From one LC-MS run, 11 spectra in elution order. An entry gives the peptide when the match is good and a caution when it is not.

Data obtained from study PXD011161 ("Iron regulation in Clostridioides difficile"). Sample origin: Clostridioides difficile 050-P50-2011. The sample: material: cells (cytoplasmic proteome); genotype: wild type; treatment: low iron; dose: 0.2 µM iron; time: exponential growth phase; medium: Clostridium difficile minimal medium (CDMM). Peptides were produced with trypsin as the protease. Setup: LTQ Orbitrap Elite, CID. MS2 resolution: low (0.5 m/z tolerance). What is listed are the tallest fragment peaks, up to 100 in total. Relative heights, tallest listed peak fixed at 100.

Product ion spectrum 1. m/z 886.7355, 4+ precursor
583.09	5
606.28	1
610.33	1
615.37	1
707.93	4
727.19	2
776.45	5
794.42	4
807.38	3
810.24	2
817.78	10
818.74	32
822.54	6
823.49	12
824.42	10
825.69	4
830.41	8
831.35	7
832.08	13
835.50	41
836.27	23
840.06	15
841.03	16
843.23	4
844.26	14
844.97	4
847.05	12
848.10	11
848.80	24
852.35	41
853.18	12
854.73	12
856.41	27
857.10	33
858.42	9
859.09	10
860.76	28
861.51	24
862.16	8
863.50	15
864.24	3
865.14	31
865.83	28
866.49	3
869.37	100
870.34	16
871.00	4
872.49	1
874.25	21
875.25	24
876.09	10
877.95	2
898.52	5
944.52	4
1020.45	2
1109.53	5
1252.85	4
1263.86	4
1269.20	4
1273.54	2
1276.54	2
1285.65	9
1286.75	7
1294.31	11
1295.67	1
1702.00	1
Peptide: unidentified
Observed mass: 3542.913 Da

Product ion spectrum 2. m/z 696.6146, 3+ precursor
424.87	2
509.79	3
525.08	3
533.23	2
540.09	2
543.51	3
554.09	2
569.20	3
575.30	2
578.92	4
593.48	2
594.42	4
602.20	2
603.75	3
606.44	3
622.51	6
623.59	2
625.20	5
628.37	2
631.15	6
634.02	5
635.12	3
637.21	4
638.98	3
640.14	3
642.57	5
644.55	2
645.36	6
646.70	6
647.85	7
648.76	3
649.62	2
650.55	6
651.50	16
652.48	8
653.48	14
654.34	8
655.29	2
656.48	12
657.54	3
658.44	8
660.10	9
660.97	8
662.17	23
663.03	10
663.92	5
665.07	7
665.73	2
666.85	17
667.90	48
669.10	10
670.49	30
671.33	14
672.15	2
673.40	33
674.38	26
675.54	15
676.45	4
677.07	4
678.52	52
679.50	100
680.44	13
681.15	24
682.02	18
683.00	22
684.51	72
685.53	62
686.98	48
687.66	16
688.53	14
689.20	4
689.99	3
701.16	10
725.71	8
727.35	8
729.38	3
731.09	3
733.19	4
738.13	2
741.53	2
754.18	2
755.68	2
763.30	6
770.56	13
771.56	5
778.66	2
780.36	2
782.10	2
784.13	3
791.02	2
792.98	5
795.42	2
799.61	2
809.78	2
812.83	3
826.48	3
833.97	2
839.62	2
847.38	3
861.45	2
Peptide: not identified
Observed mass: 2086.822 Da

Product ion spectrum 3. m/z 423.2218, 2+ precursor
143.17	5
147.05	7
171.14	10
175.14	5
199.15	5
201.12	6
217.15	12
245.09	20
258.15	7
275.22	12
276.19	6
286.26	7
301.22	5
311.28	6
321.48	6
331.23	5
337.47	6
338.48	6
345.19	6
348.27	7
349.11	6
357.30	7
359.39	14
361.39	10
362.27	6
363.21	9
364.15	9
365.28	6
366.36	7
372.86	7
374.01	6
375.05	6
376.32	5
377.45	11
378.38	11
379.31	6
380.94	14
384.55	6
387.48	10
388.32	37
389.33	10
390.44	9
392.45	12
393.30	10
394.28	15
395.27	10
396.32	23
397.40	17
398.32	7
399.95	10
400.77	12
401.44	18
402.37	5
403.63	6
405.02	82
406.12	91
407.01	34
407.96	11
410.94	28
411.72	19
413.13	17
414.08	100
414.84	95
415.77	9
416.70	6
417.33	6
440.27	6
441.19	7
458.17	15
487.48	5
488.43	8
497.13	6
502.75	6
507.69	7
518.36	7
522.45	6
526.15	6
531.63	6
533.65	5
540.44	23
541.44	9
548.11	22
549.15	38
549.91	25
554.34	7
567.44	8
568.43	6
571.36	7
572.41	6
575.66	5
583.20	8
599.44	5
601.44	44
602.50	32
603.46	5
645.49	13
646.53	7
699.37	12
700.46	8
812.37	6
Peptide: DENVIQK
Reliability: likely
Observed mass: 844.429 Da
Identified fragments:
217.15	a2
245.09	b2
258.15	y2-NH3
275.22	y2
331.23	a3
388.32	y3
389.33	y3 isotope
414.08	parent-H2O++
440.27	b4-H2O
441.19	b4-NH3
458.17	b4
554.34	b5-NH3
571.36	b5
601.44	y5
699.37	b6

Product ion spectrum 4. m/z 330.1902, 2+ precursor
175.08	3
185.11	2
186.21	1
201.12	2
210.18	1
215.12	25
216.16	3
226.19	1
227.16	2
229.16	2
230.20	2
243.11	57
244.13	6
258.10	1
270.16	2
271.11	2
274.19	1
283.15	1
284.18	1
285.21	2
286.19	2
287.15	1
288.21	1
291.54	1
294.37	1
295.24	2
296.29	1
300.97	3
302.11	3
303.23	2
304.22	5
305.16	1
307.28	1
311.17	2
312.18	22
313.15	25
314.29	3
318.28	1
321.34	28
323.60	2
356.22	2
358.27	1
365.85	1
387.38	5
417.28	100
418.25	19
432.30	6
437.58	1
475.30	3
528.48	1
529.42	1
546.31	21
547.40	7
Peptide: no reliable match
Observed mass: 658.366 Da

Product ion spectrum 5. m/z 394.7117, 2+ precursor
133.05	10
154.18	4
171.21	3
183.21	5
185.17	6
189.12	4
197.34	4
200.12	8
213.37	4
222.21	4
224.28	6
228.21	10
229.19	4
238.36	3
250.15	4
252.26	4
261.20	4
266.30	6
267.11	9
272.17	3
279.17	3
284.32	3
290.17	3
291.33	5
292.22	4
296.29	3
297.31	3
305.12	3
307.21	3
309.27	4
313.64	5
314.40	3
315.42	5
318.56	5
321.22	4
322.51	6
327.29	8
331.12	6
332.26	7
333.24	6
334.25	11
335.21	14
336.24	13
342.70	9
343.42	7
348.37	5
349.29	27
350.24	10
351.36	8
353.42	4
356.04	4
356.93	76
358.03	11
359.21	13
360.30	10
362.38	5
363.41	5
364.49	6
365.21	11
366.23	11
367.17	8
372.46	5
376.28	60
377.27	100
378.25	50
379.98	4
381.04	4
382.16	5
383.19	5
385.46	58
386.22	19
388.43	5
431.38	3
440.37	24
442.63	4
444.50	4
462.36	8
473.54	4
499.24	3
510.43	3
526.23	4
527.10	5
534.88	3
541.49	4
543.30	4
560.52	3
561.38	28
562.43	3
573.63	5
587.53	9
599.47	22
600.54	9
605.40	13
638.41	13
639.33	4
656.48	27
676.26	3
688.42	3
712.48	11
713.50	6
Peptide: NIVLSEN
Reliability: possible
Observed mass: 787.409 Da
Identified fragments:
133.05	y1
228.21	b2
309.27	b3-H2O
327.29	b3
349.29	y3
385.46	parent-H2O++
440.37	b4
462.36	y4
561.38	y5
562.43	y5 isotope
638.41	b6-H2O
656.48	b6

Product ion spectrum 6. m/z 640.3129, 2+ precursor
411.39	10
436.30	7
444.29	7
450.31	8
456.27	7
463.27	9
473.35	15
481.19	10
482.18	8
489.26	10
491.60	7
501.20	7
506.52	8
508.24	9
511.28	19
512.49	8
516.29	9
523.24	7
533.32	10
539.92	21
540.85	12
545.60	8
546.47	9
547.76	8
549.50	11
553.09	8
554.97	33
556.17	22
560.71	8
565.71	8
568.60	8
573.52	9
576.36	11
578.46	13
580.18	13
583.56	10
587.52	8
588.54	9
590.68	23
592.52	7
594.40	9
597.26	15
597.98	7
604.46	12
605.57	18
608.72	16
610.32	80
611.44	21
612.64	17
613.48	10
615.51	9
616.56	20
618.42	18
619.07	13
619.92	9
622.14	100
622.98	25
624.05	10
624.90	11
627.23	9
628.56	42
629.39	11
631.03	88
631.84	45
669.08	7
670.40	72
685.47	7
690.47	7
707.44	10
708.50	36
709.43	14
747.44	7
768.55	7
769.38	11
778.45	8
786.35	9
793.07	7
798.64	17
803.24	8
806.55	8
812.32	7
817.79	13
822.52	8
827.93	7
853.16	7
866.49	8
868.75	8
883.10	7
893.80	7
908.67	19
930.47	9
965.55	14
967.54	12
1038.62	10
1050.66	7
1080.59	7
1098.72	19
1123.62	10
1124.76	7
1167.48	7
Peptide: DAQPVVNSSSIY
Reliability: likely
Observed mass: 1278.611 Da
Identified fragments:
511.28	b5
610.32	b6
611.44	b6 isotope
631.03	parent-H2O++
670.40	y6
707.44	b7-NH3
769.38	y7
965.55	y9
967.54	b10-H2O
1080.59	b11-H2O
1098.72	b11

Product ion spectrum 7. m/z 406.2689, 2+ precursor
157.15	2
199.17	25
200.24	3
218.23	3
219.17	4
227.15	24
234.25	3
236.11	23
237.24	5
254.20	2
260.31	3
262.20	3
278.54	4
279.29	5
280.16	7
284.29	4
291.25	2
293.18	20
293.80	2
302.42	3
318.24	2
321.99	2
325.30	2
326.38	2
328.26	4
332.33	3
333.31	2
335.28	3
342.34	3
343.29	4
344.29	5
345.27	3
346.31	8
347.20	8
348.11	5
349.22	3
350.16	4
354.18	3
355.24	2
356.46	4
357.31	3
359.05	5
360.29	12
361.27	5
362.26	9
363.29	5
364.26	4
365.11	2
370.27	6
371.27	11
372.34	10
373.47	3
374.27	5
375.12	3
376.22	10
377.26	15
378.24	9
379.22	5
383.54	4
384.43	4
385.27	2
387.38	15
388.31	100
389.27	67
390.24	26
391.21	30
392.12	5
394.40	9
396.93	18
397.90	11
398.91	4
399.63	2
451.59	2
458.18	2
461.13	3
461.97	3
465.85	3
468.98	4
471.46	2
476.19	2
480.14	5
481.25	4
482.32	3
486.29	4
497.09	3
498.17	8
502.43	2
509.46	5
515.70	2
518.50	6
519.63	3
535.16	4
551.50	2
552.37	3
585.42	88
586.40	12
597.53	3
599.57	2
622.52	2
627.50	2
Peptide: unknown
Observed mass: 810.523 Da

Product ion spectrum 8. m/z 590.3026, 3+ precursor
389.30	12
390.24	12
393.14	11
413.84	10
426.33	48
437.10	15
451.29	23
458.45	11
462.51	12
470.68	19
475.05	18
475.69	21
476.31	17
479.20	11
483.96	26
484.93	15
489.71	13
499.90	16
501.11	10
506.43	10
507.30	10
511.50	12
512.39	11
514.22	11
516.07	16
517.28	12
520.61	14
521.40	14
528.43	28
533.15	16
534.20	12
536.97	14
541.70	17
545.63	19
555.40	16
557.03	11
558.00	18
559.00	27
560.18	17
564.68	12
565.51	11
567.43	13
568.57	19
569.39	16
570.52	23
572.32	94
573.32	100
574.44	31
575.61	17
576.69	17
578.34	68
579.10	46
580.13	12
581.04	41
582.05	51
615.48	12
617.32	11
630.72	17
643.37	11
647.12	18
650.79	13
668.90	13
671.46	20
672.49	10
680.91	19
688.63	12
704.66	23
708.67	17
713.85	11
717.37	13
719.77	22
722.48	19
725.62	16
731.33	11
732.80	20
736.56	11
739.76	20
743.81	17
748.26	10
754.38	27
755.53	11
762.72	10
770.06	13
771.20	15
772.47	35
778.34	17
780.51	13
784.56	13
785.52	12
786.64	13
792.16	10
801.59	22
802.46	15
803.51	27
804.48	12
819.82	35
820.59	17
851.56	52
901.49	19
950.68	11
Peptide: ILDQFSVM[Oxidation]FGSPVANK
Reliability: likely
Observed mass: 1767.886 Da
Identified fragments:
483.96	y9++
528.43	y5
615.48	y6
704.66	b6
719.77	b13++
803.51	b7
804.48	b7 isotope
819.82	y8 or y15-H2O++
950.68	b8

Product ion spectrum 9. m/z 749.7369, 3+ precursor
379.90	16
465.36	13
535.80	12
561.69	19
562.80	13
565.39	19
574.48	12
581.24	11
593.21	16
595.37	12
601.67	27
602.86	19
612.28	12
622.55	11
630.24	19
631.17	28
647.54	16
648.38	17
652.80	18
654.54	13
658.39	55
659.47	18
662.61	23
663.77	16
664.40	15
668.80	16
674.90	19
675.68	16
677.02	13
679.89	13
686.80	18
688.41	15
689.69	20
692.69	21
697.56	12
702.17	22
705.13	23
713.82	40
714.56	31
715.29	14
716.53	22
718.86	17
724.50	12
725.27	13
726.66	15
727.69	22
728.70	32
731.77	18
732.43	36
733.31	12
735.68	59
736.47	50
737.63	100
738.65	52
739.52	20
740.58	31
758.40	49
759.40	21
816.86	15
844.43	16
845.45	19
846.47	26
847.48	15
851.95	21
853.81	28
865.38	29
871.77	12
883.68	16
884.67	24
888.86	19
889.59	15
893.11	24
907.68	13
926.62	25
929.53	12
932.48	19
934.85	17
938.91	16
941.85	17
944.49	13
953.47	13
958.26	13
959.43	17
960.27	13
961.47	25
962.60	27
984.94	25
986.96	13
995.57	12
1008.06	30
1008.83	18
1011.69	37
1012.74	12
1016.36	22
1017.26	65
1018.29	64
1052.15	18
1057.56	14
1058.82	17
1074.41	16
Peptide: unknown
Observed mass: 2246.189 Da

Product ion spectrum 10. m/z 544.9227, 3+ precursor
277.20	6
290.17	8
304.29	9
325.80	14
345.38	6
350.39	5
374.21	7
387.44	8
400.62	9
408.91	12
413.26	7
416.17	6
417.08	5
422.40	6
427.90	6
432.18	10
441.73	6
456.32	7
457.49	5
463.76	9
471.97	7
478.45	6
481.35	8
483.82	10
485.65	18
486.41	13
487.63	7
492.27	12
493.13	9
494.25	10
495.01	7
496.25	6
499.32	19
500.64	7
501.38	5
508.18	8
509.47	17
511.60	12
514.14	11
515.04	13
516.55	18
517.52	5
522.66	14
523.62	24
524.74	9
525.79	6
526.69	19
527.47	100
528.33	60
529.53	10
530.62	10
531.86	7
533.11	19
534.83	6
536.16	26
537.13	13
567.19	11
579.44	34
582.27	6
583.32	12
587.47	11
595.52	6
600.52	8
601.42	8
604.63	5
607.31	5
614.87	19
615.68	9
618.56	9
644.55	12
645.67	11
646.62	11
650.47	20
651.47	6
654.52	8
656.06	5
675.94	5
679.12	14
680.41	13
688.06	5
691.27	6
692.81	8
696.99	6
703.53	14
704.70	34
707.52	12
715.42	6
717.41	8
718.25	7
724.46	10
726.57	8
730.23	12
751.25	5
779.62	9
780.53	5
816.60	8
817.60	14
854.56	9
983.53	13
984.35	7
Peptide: YLESDVFEAFQER
Reliability: probable
Calculated mass: 1631.7468 Da
Observed mass: 1631.746 Da
Identified fragments:
277.20	b2
304.29	y2
432.18	y3
463.76	y7++
492.27	b8++
527.47	b9++
579.44	y4
601.42	b10++
650.47	y5
651.47	y5 isotope
679.12	y11++
707.52	b6
730.23	b12++
779.62	y6
780.53	y6 isotope
854.56	b7
983.53	b8
984.35	b8 isotope

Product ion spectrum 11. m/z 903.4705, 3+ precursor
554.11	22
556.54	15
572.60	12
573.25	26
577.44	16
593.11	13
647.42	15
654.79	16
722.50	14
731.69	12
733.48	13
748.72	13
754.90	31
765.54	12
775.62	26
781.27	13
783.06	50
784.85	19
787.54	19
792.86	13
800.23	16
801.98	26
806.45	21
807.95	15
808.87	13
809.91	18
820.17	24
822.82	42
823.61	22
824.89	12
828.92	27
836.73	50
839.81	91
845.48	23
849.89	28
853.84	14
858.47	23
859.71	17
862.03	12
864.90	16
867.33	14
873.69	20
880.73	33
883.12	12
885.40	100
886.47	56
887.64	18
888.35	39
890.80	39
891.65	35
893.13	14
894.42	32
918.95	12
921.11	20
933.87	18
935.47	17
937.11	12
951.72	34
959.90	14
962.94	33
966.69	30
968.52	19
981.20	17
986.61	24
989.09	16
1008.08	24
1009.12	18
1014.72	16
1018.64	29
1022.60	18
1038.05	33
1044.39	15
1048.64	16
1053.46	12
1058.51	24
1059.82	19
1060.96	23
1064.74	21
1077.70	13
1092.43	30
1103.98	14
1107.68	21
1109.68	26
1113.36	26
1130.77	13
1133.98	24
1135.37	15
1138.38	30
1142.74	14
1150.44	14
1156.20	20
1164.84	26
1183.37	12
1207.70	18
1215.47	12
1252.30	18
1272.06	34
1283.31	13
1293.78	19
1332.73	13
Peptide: unidentified
Observed mass: 2707.390 Da